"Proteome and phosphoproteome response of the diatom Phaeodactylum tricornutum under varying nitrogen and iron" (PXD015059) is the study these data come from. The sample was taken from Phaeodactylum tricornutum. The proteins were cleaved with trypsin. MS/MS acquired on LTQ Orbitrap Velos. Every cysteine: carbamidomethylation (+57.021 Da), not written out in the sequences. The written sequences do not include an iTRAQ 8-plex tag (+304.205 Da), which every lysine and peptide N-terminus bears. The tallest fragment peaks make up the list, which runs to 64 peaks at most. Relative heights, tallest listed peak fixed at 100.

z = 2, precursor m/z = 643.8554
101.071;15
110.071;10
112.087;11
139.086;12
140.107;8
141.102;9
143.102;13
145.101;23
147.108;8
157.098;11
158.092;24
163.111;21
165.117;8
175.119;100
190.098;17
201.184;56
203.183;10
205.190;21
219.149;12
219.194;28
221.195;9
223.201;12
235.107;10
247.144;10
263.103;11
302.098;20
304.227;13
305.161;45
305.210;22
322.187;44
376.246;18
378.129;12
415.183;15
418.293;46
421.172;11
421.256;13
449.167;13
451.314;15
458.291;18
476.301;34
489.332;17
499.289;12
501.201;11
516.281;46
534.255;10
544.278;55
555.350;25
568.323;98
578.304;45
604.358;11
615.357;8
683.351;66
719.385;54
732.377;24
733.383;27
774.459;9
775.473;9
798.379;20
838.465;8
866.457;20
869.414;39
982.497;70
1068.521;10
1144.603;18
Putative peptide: LADDFVFR
Estimated confidence: 0.99
Close rivals: none found
Modifications: only the fixed ones
Elemental formula: C53[13C]7H91N14[15N]O16
Intensity explained: 45%
Source protein: Uncharacterized protein (PHATRDRAFT_46303, B7G0S2)
Position in protein: 99-106
Observed mass: 1285.696 Da
Order not shown by the fragments: none
Fragment matches: R-NH3 immonium = 112.087; y1-NH3 = 158.092; y1 = 175.119; int ADD = 302.098; y2-NH3 = 305.161; cleaved tag = 305.210; y2 = 322.187; int DDF = 378.129; b1 = 418.293; y3 = 421.256; int ADDF = 449.167; b2 = 489.332; y4 = 568.323; b3 = 604.358; y5 = 683.351; b4 = 719.385; y6 = 798.379; a5 = 838.465; b5 = 866.457; y7 = 869.414